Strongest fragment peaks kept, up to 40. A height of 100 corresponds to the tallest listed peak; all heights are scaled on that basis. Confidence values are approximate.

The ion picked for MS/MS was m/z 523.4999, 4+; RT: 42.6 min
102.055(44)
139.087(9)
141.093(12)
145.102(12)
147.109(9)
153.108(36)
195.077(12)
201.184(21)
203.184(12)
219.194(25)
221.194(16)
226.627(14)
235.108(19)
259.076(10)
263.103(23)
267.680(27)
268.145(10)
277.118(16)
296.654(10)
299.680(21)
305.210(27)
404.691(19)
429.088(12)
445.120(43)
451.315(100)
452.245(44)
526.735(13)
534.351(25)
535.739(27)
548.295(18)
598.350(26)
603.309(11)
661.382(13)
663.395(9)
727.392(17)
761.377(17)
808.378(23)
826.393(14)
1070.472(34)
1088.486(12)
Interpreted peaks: y1 (451.315), y2 (598.350), y2²⁺ (299.680), y3 (727.392), b1 (452.245), b5 (826.393), b7 (1088.486), y2-CH4SO (534.351), y2-CH4SO²⁺ (267.680), y3-CH4SO (663.395), b5-H2O (808.378), b7-H2O (1070.472), immonium E (102.055), tag ion (305.210)
Suggested sequence: [iTRAQ8plex]-M[Oxidation]TGSEFDFEEM[Oxidation]K[iTRAQ8plex]
Match confidence: very high, 99%
Mods: an iTRAQ 8-plex tag on the N-terminus, oxidation on M1, oxidation on M11 and an iTRAQ 8-plex tag on K12
Theoretical neutral mass: 2089.9798 Da
Backbone bonds with an ion: 6 of 11
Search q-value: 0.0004
Source protein: Rab GDP dissociation inhibitor beta (Gdi2, P50399)
Neutral mass: 2089.970 Da

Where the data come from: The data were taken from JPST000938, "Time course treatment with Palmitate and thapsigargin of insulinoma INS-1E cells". Source organism: Rattus rattus. The protease here was trypsin. For these measurements the instrument was LTQ Orbitrap Velos and fragmentation was done by HCD.